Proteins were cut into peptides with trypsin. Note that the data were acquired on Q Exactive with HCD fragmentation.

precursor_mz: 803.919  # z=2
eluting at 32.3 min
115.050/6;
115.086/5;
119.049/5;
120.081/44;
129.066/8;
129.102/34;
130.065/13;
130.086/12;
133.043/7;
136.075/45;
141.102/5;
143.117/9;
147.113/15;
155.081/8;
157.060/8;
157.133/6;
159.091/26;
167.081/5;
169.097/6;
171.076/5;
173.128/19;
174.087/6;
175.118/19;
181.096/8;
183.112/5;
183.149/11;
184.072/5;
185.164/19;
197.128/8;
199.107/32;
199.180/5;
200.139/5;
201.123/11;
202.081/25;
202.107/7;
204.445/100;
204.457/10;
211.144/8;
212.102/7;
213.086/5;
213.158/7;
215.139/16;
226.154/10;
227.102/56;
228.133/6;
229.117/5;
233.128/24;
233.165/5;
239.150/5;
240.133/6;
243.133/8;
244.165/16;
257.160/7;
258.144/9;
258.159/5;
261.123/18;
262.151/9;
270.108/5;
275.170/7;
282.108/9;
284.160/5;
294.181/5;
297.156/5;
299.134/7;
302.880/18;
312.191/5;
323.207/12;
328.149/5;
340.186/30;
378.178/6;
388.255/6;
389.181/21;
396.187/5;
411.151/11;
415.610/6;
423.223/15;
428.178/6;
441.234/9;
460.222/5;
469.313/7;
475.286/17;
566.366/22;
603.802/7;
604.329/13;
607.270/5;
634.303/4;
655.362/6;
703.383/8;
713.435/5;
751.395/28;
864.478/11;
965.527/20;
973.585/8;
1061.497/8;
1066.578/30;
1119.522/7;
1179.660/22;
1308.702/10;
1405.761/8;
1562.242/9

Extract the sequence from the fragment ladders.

The precursor ion (m/z 803.919, charge 2+) has a neutral mass of 1605.823 Da.

y ions: C-terminus first, starting mass water plus a proton (19.018):
y1 147.113: +128.095 = K
y2 275.170: +128.057 = Q
y3 388.255: +113.085 = L/I
y4 475.286: +87.031 = S
y5 604.329: +129.043 = E
y6 751.395: +147.066 = F
y7 864.478: +113.083 = L/I
y8 965.527: +101.049 = T
y9 1066.578: +101.051 = T
y10 1179.660: +113.082 = L/I
y11 1308.702: +129.042 = E
y12 1405.761: +97.059 = P
The whole peptide (MH+) lies 201.07 above the last y ion, matching a gap that fits N + S (order open)

b series, read from the N-terminus, starting from a proton (1.007):
b2 202.081: +201.074 = a gap that fits N + S (order open)
b3 299.134: +97.053 = P
b4 428.178: +129.044 = E

Sequence with mass gaps: <gap 201.074>PELTTLFESLQK. Leu and Ile weigh the same, so both are written L.

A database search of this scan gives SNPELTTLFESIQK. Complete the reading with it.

201.074 Da is SN, whose residues add up to 201.075.
Its calculated mass is 1605.825 Da, and the precursor gives 1605.823.

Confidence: near certain, 99%
Assignments:
Imm-F	120.081
y1-H2O	129.102
y1-NH3	130.086
y1	147.113
a2	174.087
b2-H2O	184.072
b2	202.081
y2-H2O	257.160
y2-NH3	258.144
y2	275.170
b3-NH3	282.108
b3	299.134
int PEL	340.186
y3	388.255
b4-NH3	411.151
b4	428.178
int PELT	441.234
y4	475.286
y5	604.329
int PELTTL	655.362
y12²⁺	703.383
y6	751.395
y7	864.478
y8	965.527
y9	1066.578
y10	1179.660
y11	1308.702
y12	1405.761